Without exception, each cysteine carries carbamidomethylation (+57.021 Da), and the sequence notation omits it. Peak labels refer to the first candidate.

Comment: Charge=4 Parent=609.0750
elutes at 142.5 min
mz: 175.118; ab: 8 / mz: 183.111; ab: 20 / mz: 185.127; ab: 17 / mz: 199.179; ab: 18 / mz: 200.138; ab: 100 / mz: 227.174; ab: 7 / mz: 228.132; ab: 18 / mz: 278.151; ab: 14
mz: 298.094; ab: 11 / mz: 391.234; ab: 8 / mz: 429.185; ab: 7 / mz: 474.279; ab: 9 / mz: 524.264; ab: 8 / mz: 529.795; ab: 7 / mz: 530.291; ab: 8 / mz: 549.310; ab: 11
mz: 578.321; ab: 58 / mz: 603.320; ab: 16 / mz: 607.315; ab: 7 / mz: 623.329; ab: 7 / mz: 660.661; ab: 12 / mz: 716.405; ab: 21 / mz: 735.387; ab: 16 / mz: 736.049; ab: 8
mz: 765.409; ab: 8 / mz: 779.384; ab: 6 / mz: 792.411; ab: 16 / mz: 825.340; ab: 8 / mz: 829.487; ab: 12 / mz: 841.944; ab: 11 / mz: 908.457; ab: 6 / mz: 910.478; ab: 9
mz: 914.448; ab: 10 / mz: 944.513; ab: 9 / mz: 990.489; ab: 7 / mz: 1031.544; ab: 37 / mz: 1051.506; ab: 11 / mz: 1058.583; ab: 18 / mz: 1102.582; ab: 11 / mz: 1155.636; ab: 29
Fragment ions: y2 (278.151), y3 (391.234), y9 (1058.583), y9++ (529.795), y10 (1155.636), y10++ (578.321), y14++ (792.411), y15++ (841.944), y16++ (910.478), y16+++ (607.315), y17++ (990.489), y17+++ (660.661), y19+++ (736.049), b2 (228.132), y7-NH3 (829.487), y8-NH3 (944.513), a2 (200.138), int. IL-CO (199.179), int. IL (227.174), int. CH (298.094), int. SGFH (429.185), int. LICH (524.264)
ID: NILICHVSGFHPPDITIQLMK
Certainty: 90%
Modified residues: only the fixed ones
Molecular formula: C110H177N29O29S2
Intensity explained: 63%
Bond coverage: 9 of 20
From protein: Beta-2-microglobulin (LOC115595308, A0A671TNM3)
Location: 40-60
Measured neutral mass: 2432.271 Da
Residues the ladder does not order: N1-I2, S8-H11, P13-Q18, M20-K21

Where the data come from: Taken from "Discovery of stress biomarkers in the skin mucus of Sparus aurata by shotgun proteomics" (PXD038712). In terms of species, the sample is from Sparus aurata. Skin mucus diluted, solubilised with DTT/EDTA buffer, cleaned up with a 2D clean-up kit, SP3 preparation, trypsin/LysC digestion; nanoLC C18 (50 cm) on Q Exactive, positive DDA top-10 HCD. Recorded for this sample: material: skin mucus; treatment: hypoxia. Enzyme used for proteolysis: trypsin. Data were collected on Q Exactive.